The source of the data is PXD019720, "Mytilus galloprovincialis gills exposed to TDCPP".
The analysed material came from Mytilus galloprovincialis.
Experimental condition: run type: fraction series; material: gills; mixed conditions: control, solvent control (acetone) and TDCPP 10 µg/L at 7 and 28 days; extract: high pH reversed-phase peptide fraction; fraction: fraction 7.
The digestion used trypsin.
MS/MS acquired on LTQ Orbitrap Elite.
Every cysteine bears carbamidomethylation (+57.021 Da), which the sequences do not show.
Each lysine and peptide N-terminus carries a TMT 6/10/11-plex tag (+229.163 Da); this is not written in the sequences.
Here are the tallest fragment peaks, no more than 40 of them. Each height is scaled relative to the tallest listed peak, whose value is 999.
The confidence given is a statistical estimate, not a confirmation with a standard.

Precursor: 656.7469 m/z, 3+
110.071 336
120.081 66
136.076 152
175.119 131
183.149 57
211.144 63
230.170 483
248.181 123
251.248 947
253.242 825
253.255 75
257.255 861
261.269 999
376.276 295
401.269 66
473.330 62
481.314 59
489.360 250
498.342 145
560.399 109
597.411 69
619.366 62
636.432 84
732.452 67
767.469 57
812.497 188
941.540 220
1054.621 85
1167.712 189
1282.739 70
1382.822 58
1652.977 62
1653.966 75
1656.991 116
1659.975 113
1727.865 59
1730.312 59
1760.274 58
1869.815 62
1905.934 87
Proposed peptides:
* KVDLIESQVPLLR (almost certain, 99%)
Molecular formula: C84[13C]8H160N20[15N]2O24; Calculated monoisotopic mass: 1967.2185 Da; Error: +0.2 ppm; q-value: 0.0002; Protein match: Proteasome activator subunit 4 (MGAL_10B050625, A0A8B6DN62); Neutral mass: 1967.219 Da
Marked peaks: y1 175.119, whole tag 230.170, b3^2 401.269, y4-17 481.314, y4 498.342, y5 597.411, y7 812.497, y8 941.540, y9 1054.621, y10 1167.712, y11 1282.739